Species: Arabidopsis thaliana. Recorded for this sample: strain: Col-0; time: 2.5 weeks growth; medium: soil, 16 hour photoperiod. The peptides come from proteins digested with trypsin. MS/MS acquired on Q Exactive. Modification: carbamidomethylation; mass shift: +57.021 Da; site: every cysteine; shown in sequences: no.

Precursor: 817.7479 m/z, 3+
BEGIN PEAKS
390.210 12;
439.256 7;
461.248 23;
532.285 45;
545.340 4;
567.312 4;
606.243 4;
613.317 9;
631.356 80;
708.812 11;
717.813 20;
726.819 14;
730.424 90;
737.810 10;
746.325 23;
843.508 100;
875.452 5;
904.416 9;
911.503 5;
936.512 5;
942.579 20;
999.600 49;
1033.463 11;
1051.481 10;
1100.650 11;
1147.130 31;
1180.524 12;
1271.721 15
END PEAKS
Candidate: QLLTEM[+15.9949]DGFEGNTGVIVVAATNR (prob. 0.99)
Mods: oxidation on M6
Calculated mass: 2450.2111 Da
Precursor error: +4.4 ppm
Observed mass: 2450.222 Da
Fragment matches: y8 (843.508) | y7 (730.424) | y6 (631.356) | y10 (999.600) | y5 (532.285) | y4 (461.248) | y9 (942.579) | y13 (1271.721) | y3 (390.210) | b10 (1180.524) | y11 (1100.650) | b9-H2O (1033.463) | b9 (1051.481) | b8 (904.416) | b4-NH3 (439.256) | b5-H2O (567.312)